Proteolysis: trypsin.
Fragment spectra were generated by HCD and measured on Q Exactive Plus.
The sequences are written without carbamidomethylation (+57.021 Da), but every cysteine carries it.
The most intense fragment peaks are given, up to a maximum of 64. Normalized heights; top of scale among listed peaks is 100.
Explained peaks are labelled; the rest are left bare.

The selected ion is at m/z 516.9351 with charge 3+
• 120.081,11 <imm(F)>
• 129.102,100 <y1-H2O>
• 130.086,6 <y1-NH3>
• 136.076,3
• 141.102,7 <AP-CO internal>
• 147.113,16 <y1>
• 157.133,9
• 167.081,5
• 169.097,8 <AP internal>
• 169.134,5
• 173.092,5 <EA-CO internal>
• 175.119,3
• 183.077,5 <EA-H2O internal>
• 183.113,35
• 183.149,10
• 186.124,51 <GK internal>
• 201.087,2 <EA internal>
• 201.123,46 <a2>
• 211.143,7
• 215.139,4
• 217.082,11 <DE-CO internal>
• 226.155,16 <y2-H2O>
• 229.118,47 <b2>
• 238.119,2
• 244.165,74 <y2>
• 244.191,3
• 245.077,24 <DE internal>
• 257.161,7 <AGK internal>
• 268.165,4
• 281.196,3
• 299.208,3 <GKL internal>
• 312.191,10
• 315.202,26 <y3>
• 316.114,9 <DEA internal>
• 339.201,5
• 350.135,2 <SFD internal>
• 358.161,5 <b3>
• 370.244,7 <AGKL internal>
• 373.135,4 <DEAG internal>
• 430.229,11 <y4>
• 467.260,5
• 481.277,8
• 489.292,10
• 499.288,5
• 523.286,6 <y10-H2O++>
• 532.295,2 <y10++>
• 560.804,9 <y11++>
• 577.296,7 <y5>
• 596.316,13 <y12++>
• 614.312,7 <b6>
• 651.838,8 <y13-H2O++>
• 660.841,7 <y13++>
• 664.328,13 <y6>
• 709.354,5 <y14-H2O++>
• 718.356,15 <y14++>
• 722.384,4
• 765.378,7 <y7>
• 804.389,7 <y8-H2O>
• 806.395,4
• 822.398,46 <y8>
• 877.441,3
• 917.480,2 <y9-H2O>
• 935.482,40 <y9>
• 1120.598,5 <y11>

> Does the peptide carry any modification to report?
No modifications to list.

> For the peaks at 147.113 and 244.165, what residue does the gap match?
Peak-to-peak difference 97.052; matches proline (P), residue mass 97.053.

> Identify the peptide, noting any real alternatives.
{"LDEAGKLGTSFDAPK": "secure"}